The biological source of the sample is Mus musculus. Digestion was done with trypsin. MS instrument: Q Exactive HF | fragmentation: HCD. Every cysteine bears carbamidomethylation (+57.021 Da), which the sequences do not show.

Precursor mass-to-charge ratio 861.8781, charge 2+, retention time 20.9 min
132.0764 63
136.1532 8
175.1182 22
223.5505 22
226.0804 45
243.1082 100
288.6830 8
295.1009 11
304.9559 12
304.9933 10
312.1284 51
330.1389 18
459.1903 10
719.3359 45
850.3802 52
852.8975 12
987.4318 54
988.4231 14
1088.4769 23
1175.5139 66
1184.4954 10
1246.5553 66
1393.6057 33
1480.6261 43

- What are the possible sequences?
  NQSFASTHMNQQSSR - very high

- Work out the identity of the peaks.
  b2	243.1082
y10	1175.5139
y11	1246.5553
y8	987.4318
y7	850.3802
b3-H2O	312.1284
b2-NH3	226.0804
y6	719.3359
y13	1480.6261
y12	1393.6057
y9	1088.4769
y1	175.1182
b3	330.1389
b4-H2O	459.1903

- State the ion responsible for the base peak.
  m/z 243.1082 corresponds to b2, i.e. the first 2 residues (NQ), charge 1+.

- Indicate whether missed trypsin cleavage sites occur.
  Zero missed sites.

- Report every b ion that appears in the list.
  b2 and b3.